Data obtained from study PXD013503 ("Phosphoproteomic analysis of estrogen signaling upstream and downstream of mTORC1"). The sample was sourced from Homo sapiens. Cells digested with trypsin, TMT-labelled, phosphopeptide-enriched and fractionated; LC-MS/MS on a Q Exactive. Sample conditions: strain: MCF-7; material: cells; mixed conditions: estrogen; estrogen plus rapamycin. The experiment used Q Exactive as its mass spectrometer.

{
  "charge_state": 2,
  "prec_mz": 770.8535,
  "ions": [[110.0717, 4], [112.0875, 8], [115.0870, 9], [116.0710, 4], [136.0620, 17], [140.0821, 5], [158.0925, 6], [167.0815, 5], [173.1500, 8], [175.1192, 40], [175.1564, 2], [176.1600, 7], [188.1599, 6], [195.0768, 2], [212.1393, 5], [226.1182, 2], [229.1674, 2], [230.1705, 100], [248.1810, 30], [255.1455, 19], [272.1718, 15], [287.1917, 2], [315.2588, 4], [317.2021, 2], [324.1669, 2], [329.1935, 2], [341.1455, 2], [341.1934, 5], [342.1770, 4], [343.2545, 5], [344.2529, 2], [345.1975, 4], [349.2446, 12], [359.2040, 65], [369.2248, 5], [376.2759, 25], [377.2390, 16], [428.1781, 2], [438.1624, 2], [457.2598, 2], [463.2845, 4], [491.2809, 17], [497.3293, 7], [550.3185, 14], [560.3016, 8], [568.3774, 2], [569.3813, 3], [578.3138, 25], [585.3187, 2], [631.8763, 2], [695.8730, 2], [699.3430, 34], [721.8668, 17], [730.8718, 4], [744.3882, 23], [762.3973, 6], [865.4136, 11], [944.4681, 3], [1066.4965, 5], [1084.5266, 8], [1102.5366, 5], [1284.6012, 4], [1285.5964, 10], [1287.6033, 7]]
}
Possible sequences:
* [TMT6plex]-FNSPS[Phospho]PQDSPR (confidence 98%)
Monoisotopic mass: 1539.6922 Da
Error: +0.2 ppm
Matched intensity: 67%
Cleavages seen: 7 of 10
Species: Homo sapiens
Measured neutral mass: 1539.692 Da
Peak identities: 112.0875 is imm R-NH3; 158.0925 is y1-NH3; 175.1192 is y1; 226.1182 is internal PQ; 230.1705 is tag ion; 255.1455 is y2-NH3; 272.1718 is y2; 341.1455 is internal PQD; 341.1934 is y3-H2O; 342.1770 is y3-NH3; 349.2446 is a1; 359.2040 is y3; 377.2390 is b1; 428.1781 is internal PQDS; 463.2845 is a2; 491.2809 is b2; 550.3185 is a3; 560.3016 is b3-H2O; 578.3138 is b3; 699.3430 is y6; 721.8668 is precursor-H3PO4++; 744.3882 is b5-H3PO4; 865.4136 is y8-H3PO4; 1066.4965 is y10-H3PO4; 1084.5266 is b8-H3PO4